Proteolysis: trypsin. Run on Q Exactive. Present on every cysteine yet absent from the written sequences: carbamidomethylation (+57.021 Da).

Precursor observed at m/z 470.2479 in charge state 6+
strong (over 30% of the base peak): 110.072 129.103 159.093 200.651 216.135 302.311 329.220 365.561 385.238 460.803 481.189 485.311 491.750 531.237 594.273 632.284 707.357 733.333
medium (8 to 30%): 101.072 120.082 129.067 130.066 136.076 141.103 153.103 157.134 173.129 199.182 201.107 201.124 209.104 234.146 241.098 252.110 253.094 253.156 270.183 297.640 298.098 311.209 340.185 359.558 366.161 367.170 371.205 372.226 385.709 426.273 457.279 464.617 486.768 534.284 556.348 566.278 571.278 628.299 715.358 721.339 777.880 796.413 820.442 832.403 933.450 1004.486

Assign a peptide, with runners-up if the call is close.
SKIVGAPMHDLLLWNHATVTTCHSK - 99%

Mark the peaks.
101.072 [int. GA-CO] | 110.072 [imm H] | 129.067 [int. GA] | 129.103 [y1-H2O] | 159.093 [imm W] | 173.129 [int. TV-CO] | 201.124 [int. TV] | 209.104 [int. HA] | 216.135 [b2] | 234.146 [y2] | 252.110 [int. NH] | 253.094 [int. HD] | 270.183 [int. IVG] | 298.098 [int. CH] | 311.209 [b3-H2O] | 329.220 [b3] | 366.161 [int. PMH] | 367.170 [y6++] | 371.205 [y3] | 481.189 [int. PMHD] | 485.311 [b5] | 531.237 [y4] | 556.348 [b6] | 571.278 [y10++] | 594.273 [int. PMHDL] | 628.299 [y11++] | 632.284 [y5] | 707.357 [int. PMHDLL] | 721.339 [y12++] | 733.333 [y6] | 777.880 [y13++] | 832.403 [y7] | 933.450 [y8] | 1004.486 [y9]

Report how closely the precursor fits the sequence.
The deviation from the calculated m/z of 470.2450 is +6.2 ppm.